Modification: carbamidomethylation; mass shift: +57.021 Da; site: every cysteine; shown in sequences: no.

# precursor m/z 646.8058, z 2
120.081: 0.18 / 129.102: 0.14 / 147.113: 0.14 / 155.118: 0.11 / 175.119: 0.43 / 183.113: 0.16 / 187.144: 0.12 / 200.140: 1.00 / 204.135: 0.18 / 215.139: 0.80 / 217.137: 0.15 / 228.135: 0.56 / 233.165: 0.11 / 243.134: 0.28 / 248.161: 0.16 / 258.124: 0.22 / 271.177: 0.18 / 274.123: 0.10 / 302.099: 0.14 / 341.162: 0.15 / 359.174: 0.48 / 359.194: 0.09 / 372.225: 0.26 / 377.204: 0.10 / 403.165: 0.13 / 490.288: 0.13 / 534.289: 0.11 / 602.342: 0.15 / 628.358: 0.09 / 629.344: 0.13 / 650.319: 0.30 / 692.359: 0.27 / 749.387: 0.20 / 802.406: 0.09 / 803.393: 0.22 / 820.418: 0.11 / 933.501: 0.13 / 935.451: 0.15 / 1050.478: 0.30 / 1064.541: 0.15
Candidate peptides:
* LEDGEVCLETK, 0.99
PTMs: only the fixed ones
Chemical formula: C53H89N13O22S
Theoretical neutral mass: 1291.5966 Da
From protein: DAK2 domain fusion protein YloV (degV, D5REZ9)
Protein's organism: Fusobacterium nucleatum
Observed mass: 1291.597 Da
Order not fixed by the main ion series: L1-E2, G4-E5
Peak assignments:
mz,ion
215.139,a2+
1050.478,y9+
650.319,y5+
243.134,b2+
749.387,y6+
248.161,y2+
935.451,y8+
147.113,y1+
302.099,internal EDG
129.102,y1-H2O+
403.165,internal CLE
490.288,y4+
377.204,y3+
359.194,y3-H2O+
Probably co-isolated: NIMIQGTGSSVGK (2+), giving y2+ 204.135, b2+ 228.135, b3+ 359.174, y6+ 534.289, y8+ 692.359, y9+ 820.418, y10+ 933.501, y11+ 1064.541

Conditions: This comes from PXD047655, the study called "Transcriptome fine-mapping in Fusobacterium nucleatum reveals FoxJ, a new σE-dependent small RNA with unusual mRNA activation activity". Sample source (organism): Fusobacterium nucleatum subsp. nucleatum ATCC 23726. Conditions of this sample: strain: ATCC 23726; material: cells; genome: NZ_CP028109.1. Enzyme used for proteolysis: trypsin. The peptide ions were fragmented by HCD; the mass spectrometer was Orbitrap Fusion.